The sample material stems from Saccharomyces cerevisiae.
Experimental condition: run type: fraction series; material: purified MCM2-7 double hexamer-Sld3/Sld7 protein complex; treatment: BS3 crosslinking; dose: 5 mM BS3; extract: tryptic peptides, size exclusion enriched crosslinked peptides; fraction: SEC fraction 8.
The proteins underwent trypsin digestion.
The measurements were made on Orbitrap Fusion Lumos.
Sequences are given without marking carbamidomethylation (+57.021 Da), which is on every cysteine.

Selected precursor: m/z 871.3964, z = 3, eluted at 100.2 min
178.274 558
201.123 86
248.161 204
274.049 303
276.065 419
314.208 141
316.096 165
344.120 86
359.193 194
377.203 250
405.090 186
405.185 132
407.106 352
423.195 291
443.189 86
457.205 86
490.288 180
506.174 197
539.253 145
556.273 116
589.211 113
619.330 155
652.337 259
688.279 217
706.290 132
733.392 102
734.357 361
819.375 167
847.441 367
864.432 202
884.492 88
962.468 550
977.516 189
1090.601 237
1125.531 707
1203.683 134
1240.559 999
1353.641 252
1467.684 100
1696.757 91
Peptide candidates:
* DCM[Oxidation]VS[Dehydrated]LIVDNNLDYDLDEIETK (confidence 0.55)
* D[Dehydrated]CM[Oxidation]VSLIVDNNLDYDLDEIETK (confidence 0.15)
* DCM[Oxidation]VSLIVD[Dehydrated]NNLDYDLDEIETK (confidence 0.10)
Taxon: Saccharomyces cerevisiae
Fragment assignments under the best match: 248.161 y2, 276.065 b2, 344.120 int DNN, 359.193 y3-H2O, 377.203 y3, 405.090 b3-H2O, 443.189 int VDNN, 457.205 int DNNL, 490.288 y4, 619.330 y5, 734.357 y6, 847.441 y7, 962.468 y8, 1125.531 y9, 1240.559 y10, 1353.641 y11, 1467.684 y12, 1696.757 y14